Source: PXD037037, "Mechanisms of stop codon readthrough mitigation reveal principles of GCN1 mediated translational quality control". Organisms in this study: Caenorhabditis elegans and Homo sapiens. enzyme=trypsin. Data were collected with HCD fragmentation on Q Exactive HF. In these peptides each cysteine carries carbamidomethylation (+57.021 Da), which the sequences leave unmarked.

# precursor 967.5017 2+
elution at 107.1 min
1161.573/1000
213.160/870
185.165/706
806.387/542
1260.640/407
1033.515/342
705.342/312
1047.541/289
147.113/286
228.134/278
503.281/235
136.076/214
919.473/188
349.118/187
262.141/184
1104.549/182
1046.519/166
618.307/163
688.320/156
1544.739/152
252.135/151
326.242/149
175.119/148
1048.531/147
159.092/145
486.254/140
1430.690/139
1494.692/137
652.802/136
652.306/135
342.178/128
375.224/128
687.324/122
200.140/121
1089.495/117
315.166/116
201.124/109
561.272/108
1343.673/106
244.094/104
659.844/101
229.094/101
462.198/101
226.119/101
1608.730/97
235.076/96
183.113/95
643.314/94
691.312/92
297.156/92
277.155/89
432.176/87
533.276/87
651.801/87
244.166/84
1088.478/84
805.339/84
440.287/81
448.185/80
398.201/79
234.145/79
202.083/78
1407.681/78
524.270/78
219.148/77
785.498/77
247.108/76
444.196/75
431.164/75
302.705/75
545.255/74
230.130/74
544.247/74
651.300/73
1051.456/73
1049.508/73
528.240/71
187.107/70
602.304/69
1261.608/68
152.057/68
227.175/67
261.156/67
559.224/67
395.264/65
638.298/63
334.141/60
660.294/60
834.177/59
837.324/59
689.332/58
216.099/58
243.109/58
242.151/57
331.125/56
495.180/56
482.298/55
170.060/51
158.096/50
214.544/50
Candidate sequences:
1. VILNSM[Oxidation]VGANITSDQLDK, 99%
Formula: C81H140N22O30S
Theoretical neutral mass: 1932.9826 Da
Bonds covered: 16 of 17
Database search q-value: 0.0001
Peaks accounted for: 147.113 (y1+); 262.141 (y2+); 375.224 (y3+); 503.281 (y4+); 618.307 (y5+); 705.342 (y6+); 806.387 (y7+); 919.473 (y8+); 1033.515 (y9+); 1104.549 (y10+); 1161.573 (y11+); 1260.640 (y12+); 1407.681 (y13+); 1494.692 (y14+); 1608.730 (y15+); 213.160 (b2+); 326.242 (b3+); 440.287 (b4+); 486.254 (y4-NH3+); 687.324 (y6-H2O+); 688.320 (y6-NH3+); 1343.673 (y13-CH4SO+); 185.165 (a2+); 200.140 (internal LN-CO); 202.083 (internal NS); 216.099 (internal DQ-CO); 227.175 (internal IL); 228.134 (internal LN); 235.076 (internal SM[Oxidation]); 242.151 (internal QL); 243.109 (internal GAN); 244.094 (internal DQ); 297.156 (internal LNS-H2O); 315.166 (internal LNS); 331.125 (internal SDQ); 334.141 (internal SM[Oxidation]V); 342.178 (internal VGAN); 349.118 (internal NSM[Oxidation]); 448.185 (internal NSM[Oxidation]V); 462.198 (internal LNSM[Oxidation])